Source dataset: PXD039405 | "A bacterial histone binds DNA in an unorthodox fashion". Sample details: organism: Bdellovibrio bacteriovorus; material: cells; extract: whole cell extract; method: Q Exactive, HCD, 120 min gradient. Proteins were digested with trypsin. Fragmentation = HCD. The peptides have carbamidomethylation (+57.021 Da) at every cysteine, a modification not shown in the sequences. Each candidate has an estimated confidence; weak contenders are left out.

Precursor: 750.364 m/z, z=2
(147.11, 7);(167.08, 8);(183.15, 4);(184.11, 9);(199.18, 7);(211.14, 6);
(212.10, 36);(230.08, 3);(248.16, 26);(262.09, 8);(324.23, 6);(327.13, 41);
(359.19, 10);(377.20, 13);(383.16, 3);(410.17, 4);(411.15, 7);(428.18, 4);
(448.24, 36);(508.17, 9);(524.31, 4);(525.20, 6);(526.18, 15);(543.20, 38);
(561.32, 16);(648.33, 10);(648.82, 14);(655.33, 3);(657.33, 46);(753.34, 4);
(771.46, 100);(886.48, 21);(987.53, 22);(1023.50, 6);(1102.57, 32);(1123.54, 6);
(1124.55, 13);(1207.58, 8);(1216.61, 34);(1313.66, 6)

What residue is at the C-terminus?
Lysine, symbol K.

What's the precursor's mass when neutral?
Mass (neutral) 1498.713 Da, computed as (m/z − 1.00728) × 2.

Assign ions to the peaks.
147.11: y1 +K, 248.16: y2 +T, 377.20: y3 +E, 448.24: y4 +A, 561.32: y5 +L, 771.46: y7 +PL, 886.48: y8 +D, 987.53: y9 +T, 1102.57: y10 +D, 1216.61: y11 +N, 1313.66: y12 +P, 657.33: y12++, 1123.54: b11, 359.19: y3-H2O, 648.33: y12-H2O++, 648.82: y12-NH3++, 183.15: internal-PL-CO, 184.11: internal-PN-CO, 211.14: internal-PL, 212.10: internal-PN, 230.08: internal-ND, 324.23: internal-PLL, 327.13: internal-DPN, 428.18: internal-PNDT, 543.20: internal-PNDTD

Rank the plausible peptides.
#1 ADPNDTDPLLAETK (high)

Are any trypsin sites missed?
There are none.

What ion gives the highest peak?
The peak at m/z 771.46 is y7: the last 7 residues (PLLAETK), charge 1+.

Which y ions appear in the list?
y1, y2, y3, y4, y5, y7, y8, y9, y10, y11 and y12.

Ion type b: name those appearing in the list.
b11.